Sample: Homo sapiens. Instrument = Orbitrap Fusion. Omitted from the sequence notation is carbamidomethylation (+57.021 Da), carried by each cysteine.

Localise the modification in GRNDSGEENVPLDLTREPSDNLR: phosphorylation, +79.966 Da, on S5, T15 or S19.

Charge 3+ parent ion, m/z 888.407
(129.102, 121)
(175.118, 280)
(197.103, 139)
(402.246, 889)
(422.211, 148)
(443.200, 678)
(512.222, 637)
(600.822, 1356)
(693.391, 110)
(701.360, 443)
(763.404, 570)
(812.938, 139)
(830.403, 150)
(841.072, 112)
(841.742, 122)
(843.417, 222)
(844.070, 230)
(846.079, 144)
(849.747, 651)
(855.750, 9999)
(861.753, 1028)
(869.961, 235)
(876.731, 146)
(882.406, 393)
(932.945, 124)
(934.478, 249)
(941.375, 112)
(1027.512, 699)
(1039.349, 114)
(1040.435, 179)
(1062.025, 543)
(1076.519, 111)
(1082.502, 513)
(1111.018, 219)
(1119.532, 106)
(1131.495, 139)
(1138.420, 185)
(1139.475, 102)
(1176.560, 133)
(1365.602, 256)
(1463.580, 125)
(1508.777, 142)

y10^2 at 600.822, y13^2 at 763.404 and y18^2 at 1027.512: consistent with S5, not with T15. There is a fit between y10^2 at 600.822, y13^2 at 763.404 and y18^2 at 1027.512 and S5, and none between y10^2 at 600.822, y13^2 at 763.404 and y18^2 at 1027.512 and S19. S5 carries the modification: GRNDS[Phospho]GEENVPLDLTREPSDNLR.

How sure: 99%
Interpreted peaks: [(855.750, "precursor-H3PO4^3"), (600.822, "y10^2"), (402.246, "y3"), (1027.512, "y18^2"), (443.200, "b4"), (512.222, "b5-H3PO4"), (763.404, "y13^2"), (1062.025, "y19-H3PO4^2"), (1082.502, "b20-H3PO4^2"), (701.360, "y6"), (882.406, "precursor-H2O^3"), (175.118, "y1"), (1365.602, "b13-H3PO4"), (934.478, "y16^2"), (869.961, "y15^2"), (1111.018, "y19^2"), (1138.420, "b10"), (1040.435, "b10-H3PO4"), (830.403, "y7"), (1508.777, "y13-NH3"), (197.103, "b2-NH3"), (1131.495, "b20^2"), (812.938, "y14^2"), (1176.560, "y21-H3PO4^2"), (1463.580, "b13"), (932.945, "b17-H3PO4^2"), (1039.349, "b9"), (941.375, "b9-H3PO4"), (1119.532, "y20-H3PO4^2")]